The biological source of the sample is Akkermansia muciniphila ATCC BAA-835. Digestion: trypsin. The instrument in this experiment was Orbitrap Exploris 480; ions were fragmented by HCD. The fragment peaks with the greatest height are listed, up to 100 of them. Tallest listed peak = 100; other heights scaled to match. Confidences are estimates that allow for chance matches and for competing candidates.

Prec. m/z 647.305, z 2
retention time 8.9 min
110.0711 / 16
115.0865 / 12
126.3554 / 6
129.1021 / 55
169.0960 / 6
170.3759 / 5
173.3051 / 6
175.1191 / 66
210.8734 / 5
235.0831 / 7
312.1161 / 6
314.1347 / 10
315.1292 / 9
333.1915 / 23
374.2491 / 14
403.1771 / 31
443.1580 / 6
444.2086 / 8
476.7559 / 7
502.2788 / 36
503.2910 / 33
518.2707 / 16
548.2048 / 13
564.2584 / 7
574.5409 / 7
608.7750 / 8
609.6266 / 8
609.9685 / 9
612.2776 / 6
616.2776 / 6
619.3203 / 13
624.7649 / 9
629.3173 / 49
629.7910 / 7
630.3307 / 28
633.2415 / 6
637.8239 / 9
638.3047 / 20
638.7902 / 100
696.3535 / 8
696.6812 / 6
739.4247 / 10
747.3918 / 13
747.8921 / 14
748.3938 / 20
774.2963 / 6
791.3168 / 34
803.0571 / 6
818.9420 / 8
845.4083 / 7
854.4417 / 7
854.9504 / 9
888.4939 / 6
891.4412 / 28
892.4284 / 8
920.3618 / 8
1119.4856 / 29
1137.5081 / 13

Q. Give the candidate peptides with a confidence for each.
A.
1. RMDAMADEAKR	98%

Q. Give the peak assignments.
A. 175.1191 -> y1, 374.2491 -> y3, 503.2910 -> y4, 891.4412 -> y8, 1137.5081 -> y10, 403.1771 -> b3, 791.3168 -> b7, 920.3618 -> b8, 1119.4856 -> b10, 774.2963 -> b7-NH3, 638.3047 -> prec-H2O++, 638.7902 -> prec-NH3++, 444.2086 -> internal-DEAK